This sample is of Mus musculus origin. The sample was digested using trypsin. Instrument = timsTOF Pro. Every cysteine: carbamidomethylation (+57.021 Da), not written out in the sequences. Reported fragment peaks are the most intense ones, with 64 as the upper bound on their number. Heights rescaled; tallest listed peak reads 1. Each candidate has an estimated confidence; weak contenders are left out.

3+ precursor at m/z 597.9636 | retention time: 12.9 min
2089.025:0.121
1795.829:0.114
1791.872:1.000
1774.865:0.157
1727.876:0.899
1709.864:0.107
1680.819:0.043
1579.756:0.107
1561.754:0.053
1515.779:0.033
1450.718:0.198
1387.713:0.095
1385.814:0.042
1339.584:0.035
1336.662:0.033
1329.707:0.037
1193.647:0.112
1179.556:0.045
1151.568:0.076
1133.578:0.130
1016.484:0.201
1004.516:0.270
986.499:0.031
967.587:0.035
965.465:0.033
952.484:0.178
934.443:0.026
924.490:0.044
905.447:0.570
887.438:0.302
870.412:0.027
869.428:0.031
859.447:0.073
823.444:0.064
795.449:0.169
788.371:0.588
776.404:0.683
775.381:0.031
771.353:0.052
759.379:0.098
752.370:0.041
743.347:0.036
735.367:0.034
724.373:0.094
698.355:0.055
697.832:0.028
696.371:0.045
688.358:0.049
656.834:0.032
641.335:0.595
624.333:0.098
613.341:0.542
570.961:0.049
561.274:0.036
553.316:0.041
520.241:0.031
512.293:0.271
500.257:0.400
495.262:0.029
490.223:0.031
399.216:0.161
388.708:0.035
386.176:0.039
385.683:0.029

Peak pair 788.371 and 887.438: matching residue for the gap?
The gap comes to 99.067. The residue that fits is valine (V), residue mass 99.068.

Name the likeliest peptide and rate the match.
1. RAGLNEM[Oxidation]VEYITHSR (very high, 99%)

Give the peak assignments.
385.683 b7-H2O^2
386.176 b7-NH3^2
388.708 y6^2
495.262 b5-NH3
500.257 y4
512.293 b5
613.341 y5
641.335 b6
724.373 b7-CH4SO
759.379 y6-NH3
771.353 b7-NH3
776.404 y6
788.371 b7
823.444 b8-CH4SO
859.447 a8
869.428 b8-H2O
870.412 b8-NH3
887.438 b8
905.447 y7
952.484 b9-CH4SO
986.499 y8-H2O
1004.516 y8
1016.484 b9
1179.556 b10
1791.872 precursor